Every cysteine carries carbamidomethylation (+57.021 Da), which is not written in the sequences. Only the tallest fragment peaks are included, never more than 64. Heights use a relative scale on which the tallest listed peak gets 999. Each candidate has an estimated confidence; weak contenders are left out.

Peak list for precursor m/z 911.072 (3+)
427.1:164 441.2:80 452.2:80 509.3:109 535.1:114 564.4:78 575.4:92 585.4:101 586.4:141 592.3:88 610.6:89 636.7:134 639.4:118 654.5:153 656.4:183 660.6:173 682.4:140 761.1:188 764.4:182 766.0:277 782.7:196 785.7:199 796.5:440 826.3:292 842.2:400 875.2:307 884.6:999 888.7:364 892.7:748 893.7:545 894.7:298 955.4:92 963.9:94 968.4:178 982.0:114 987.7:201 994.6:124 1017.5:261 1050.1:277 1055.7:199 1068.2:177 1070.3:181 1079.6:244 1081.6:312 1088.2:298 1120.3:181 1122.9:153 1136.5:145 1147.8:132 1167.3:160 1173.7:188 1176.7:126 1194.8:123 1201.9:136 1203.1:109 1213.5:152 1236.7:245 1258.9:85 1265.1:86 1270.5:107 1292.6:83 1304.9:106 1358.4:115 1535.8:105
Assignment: QSLMGGGFQIDNPNAIASCGCGSSFR (good)
Modifications: only the fixed ones
Elemental formula: C112H175N35O39S3
Theoretical neutral mass: 2730.1949 Da
Intensity explained: 15%
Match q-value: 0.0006
Precursor neutral mass: 2730.194 Da
Peak annotations: {"y9++": 509.3, "b15++": 766.0, "b18-H2O++": 892.7, "y9": 1017.5, "y20++": 1079.6, "y22++": 1136.5, "y24++": 1258.9}

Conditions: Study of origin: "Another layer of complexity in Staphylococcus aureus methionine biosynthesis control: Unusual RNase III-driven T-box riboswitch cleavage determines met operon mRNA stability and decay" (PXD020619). Sampled organism(s): Staphylococcus aureus subsp. aureus str. Newman. enzyme=trypsin. The fragment scans are low resolution (about ±0.5 m/z).